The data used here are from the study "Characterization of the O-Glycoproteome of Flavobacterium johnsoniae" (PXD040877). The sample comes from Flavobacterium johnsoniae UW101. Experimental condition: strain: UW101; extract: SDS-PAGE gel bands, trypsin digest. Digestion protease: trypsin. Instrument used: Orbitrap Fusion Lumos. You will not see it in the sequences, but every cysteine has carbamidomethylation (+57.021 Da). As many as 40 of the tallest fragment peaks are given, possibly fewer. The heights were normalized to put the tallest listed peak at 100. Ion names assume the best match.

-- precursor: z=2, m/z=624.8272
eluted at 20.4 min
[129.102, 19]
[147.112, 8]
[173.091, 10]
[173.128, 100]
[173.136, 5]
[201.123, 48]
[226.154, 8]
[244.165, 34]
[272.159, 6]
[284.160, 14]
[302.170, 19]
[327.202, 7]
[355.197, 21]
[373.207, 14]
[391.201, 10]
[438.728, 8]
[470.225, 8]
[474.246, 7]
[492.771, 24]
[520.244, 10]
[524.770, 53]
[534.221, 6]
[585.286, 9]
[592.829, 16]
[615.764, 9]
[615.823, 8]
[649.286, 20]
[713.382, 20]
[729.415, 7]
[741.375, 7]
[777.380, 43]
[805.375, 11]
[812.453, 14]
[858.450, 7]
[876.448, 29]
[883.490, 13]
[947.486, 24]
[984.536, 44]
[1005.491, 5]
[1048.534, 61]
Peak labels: 173.128 a2; 1048.534 y9; 524.770 y9++; 201.123 b2; 984.536 y9-CH4SO; 777.380 y6; 244.165 y2; 876.448 y7; 492.771 y9-CH4SO++; 947.486 y8; 355.197 b4-H2O; 713.382 y6-CH4SO; 649.286 y5; 302.170 b3; 129.102 y1-H2O; 592.829 precursor-CH4SO++; 284.160 b3-H2O; 812.453 y7-CH4SO; 373.207 b4; 883.490 y8-CH4SO; 173.091 int. TA; 391.201 y3; 520.244 y4; 585.286 y5-CH4SO; 226.154 y2-H2O; 615.823 precursor-H2O++; 147.112 y1; 438.728 y7++; 858.450 b8; 327.202 y3-CH4SO; 474.246 y8++; 729.415 b7; 534.221 int. KEEM(ox); 272.159 int. VTA; 1005.491 b9
Peptide call: TVTAVKEEM(ox)PK [0.99]
Formula: C53H93N13O19S
Calculated mass: 1247.6431 Da
Protein match: Multicopper oxidase, type 3 (Fjoh_3078, A5FFC4)
Residues: 81-91
Measured neutral mass: 1247.640 Da
Order not shown by the fragments: T1-V2